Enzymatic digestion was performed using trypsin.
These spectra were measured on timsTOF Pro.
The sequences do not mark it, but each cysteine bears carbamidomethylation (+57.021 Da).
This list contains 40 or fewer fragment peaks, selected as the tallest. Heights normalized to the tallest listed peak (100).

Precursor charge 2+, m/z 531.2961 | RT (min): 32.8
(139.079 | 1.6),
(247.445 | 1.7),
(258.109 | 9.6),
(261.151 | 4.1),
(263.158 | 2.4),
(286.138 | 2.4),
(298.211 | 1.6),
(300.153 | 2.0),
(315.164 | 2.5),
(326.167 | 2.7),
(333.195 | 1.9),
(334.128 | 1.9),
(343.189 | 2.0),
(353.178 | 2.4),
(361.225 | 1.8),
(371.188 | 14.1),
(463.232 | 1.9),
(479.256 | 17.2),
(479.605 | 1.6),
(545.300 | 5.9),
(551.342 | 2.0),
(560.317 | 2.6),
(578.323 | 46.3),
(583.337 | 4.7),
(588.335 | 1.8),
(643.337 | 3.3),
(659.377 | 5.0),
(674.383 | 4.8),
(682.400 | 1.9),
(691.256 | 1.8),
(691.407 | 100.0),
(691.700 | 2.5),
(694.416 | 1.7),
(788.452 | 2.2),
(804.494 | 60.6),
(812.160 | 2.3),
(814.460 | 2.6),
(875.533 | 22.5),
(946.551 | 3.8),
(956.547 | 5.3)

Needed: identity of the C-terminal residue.
K, that is, lysine.

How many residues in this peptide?
The peptide has 10 residues.

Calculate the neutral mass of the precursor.
Taking the proton mass 1.00728 off the m/z and then multiplying by 2 gives 1060.578 Da.

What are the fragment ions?
258.11 is b3, 261.15 is y2, 298.21 is int(ALL), 315.16 is y3-NH3, 353.18 is b4-H2O, 371.19 is b4, 479.26 is y4, 578.32 is y5, 583.34 is b6, 674.38 is y6-NH3, 691.41 is y6, 804.49 is y7, 875.53 is y8, 946.55 is y9

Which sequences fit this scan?
DAALLVFANK
P(correct): 0.99